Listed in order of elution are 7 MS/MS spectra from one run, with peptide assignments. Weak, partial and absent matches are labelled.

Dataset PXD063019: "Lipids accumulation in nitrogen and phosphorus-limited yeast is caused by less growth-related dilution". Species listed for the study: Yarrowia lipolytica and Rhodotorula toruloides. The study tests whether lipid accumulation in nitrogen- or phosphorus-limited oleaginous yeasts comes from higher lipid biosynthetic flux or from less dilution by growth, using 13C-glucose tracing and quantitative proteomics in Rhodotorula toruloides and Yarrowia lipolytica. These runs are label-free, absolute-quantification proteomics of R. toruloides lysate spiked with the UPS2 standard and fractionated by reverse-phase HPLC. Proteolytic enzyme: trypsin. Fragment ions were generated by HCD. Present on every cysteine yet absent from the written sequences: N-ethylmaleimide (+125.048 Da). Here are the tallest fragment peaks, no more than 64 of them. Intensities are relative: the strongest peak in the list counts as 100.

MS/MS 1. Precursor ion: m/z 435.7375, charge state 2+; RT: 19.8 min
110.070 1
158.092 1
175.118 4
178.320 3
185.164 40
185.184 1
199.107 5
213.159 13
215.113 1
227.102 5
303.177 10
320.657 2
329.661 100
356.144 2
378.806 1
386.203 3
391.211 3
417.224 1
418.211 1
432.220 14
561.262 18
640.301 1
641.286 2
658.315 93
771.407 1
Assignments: 175.12: y1 +R, 303.18: y2 +Q, 432.22: y3 +E, 561.26: y4 +E, 658.32: y5 +P, 329.66: y5^2, 386.20: y6^2 +L, 213.16: b2 +VL, 158.09: y1-17, 640.30: y5-18, 641.29: y5-17, 320.66: y5-18^2, 185.16: a2, 199.11: internal PE-28, 227.10: internal PE, 356.14: internal PEE
Best candidate: VLPEEQR
P(correct): 0.99
Calculated monoisotopic mass: 869.4607 Da
Bond coverage: 6 of 6
Precursor neutral mass: 869.460 Da
Order not fixed by the main ion series: none

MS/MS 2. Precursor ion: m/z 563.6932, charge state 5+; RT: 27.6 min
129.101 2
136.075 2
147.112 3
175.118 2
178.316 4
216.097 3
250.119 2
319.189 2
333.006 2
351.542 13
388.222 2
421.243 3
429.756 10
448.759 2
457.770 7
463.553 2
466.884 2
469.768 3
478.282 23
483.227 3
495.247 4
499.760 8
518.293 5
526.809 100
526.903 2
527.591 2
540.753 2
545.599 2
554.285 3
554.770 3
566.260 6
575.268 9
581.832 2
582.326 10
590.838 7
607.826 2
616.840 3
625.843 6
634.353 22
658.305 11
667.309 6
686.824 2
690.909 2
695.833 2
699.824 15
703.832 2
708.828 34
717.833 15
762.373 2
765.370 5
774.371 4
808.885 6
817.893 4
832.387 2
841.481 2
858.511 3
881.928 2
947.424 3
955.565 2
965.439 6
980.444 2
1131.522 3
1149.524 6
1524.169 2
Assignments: 175.12: y1 +R, 858.51: y7, 429.76: y7^2, 955.57: y8 +P, 478.28: y8^2, 319.19: y8^3, 526.81: y9^2 +P, 351.54: y9^3, 590.84: y10^2 +Q, 634.35: y11^2 +S, 965.44: b9, 483.23: b9^2, 1149.52: b11 +PS, 575.27: b11^2, 667.31: b13^2 +PS, 717.83: b14^2 +T, 774.37: b15^2 +L, 817.89: b16^2 +S, 545.60: b16^3, 881.93: b17^2 +Q, 841.48: y7-17, 421.24: y7-17^2, 469.77: y8-17^2, 518.29: y9-17^2, 582.33: y10-17^2, 625.84: y11-17^2, 947.42: b9-18, 1131.52: b11-18, 566.26: b11-18^2, 658.31: b13-18^2, 708.83: b14-18^2, 765.37: b15-18^2, 808.89: b16-18^2, 216.10: internal SQ
Best candidate: SSSISHHTQPSPSTLSQPPPPVRHPR
P(correct): 0.90
Calculated monoisotopic mass: 2813.4321 Da
Bond coverage: 10 of 25
Precursor neutral mass: 2813.430 Da
Order not fixed by the main ion series: S1-Q9, P10-S11, P12-S13, P20-P25

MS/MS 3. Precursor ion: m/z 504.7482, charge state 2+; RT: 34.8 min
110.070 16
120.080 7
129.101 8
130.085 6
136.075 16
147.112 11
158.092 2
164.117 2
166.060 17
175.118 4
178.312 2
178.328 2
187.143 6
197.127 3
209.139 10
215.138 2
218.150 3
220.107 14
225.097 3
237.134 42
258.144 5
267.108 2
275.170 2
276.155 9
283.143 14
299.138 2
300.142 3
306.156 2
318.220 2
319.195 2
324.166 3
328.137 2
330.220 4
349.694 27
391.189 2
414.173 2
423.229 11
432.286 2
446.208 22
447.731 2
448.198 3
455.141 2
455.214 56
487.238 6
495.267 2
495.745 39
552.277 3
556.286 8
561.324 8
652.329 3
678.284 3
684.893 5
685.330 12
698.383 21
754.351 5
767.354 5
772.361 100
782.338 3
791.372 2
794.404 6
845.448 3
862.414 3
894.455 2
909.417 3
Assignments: 175.12: y1 +R, 556.29: y4 +FSF, 685.33: y5 +E, 772.36: y6 +S, 909.42: y7 +H, 455.21: y7^2, 237.13: b2 +VH, 324.17: b3 +S, 158.09: y1-17, 754.35: y6-18, 446.21: y7-18^2, 306.16: b3-18, 209.14: a2, 495.75: precursor-18^2, 225.10: internal HS, 110.07: H immonium, 120.08: F immonium
Best candidate: VHSEFSFR
P(correct): 0.99
Calculated monoisotopic mass: 1007.4825 Da
Bond coverage: 5 of 7
Precursor neutral mass: 1007.482 Da
Order not fixed by the main ion series: F5-F7

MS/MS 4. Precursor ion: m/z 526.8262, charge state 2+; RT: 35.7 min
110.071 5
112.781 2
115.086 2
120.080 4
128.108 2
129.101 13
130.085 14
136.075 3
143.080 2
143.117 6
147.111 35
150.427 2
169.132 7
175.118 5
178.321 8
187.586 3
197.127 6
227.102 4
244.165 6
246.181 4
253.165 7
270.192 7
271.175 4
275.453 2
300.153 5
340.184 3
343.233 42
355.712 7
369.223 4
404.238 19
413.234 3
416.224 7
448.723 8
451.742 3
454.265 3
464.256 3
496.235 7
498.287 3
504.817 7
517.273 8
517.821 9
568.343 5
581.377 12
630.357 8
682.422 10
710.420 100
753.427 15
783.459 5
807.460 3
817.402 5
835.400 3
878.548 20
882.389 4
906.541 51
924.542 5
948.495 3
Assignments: 147.11: y1 +K, 246.18: y2 +V, 343.23: y3 +P, 682.42: y6 +PLE, 783.46: y7 +T, 270.19: b2 +IR, 581.38: b5 +TPL, 710.42: b6 +E, 355.71: b6^2, 807.46: b7 +P, 404.24: b7^2, 906.54: b8 +V, 129.10: y1-18, 130.09: y1-17, 454.27: y4-18, 568.34: y5-17, 253.17: b2-17, 878.55: a8, 517.82: precursor-18^2, 169.13: internal PV-28, 197.13: internal PV, 227.10: internal EP, 340.18: internal PLE
Best candidate: IRTPLEPVK
P(correct): 0.99
Calculated monoisotopic mass: 1051.6390 Da
Bond coverage: 6 of 8
Precursor neutral mass: 1051.638 Da
Order not fixed by the main ion series: I1-R2, P4-L5

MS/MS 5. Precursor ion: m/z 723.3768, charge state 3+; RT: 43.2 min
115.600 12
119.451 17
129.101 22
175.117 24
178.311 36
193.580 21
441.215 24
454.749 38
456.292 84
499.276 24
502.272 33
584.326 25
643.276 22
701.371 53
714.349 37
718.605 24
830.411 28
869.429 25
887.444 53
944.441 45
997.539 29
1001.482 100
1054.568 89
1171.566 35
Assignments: 175.12: y1 +R, 502.27: y5, 701.37: y8 +GAA, 830.41: y9 +E, 887.44: y10 +G, 944.44: y11 +G, 1001.48: y12 +G, 1171.57: y14 +GL, 456.29: b4, 997.54: b11, 499.28: b11^2, 1054.57: b12 +G, 584.33: b13^2 +L, 869.43: y10-18, 454.75: b10-18^2
Best candidate: RSLVPSAGSAAGLGGGEGAAGAAQR
P(correct): 0.90
Calculated monoisotopic mass: 2167.1094 Da
Bond coverage: 10 of 24
Precursor neutral mass: 2167.109 Da
Order not fixed by the main ion series: R1-V4, P5-A11, G18-A20, G21-Q24

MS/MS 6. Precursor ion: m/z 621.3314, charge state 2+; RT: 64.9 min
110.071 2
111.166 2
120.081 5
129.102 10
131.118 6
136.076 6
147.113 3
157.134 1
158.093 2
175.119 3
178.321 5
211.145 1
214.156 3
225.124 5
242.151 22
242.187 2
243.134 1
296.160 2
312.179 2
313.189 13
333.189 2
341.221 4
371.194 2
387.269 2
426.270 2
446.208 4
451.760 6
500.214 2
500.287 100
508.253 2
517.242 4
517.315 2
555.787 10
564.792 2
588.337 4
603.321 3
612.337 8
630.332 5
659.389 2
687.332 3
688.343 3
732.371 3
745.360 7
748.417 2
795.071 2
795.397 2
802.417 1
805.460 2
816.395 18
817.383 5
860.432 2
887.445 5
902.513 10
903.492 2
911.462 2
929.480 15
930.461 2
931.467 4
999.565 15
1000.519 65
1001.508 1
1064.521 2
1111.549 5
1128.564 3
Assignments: 147.11: y1 +K, 446.21: y3 +CA, 517.24: y4 +A, 630.33: y5 +L, 745.36: y6 +D, 816.40: y7 +A, 929.48: y8 +L, 1000.52: y9 +A, 1128.56: y10 +Q, 564.79: y10^2, 242.15: b2 +IQ, 313.19: b3 +A, 426.27: b4 +L, 612.34: b6 +AD, 129.10: y1-18, 500.21: y4-17, 911.46: y8-18, 1111.55: y10-17, 555.79: y10-18^2, 225.12: b2-17, 296.16: b3-17, 214.16: a2, 371.19: internal ALAD
Best candidate: IQALADLACAK
P(correct): 0.99
Calculated monoisotopic mass: 1240.6486 Da
Bond coverage: 9 of 10
Precursor neutral mass: 1240.648 Da
Order not fixed by the main ion series: C9-A10

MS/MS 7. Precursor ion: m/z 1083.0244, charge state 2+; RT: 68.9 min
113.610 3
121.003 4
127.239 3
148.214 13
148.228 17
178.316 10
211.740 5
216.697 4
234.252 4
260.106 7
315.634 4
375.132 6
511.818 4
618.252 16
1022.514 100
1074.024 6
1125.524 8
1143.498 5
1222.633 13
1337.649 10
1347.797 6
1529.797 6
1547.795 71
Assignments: 1022.51: y9, 1222.63: y11 +SI, 1337.65: y12 +D, 1547.80: y14 +PI, 618.25: b6, 1529.80: y14-18, 1125.52: b11-18, 1074.02: precursor-18^2, 260.11: internal MQ, 375.13: internal MQD
Best candidate: AAMQDTPIDSIPQAYDTVTK
P(correct): 0.60
Precursor neutral mass: 2164.034 Da